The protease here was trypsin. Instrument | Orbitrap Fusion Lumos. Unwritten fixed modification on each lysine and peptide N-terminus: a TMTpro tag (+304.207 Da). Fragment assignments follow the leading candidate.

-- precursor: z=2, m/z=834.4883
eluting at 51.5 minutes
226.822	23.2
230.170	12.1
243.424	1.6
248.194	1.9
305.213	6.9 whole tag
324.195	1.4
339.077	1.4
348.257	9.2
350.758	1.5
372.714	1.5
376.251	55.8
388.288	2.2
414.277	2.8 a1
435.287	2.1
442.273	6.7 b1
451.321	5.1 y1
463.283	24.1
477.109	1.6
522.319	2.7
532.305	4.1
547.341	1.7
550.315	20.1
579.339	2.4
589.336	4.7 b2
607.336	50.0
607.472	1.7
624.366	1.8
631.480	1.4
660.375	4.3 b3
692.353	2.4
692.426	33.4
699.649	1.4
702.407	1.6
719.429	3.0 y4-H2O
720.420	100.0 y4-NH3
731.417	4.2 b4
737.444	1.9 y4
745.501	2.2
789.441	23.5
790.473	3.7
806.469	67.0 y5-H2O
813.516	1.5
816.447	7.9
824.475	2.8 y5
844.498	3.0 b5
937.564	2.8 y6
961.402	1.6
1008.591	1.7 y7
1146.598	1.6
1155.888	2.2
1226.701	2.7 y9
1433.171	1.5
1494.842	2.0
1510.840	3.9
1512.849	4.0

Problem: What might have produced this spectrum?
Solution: HFAALSTNAK
Estimated confidence: 0.99
Close rivals: n/a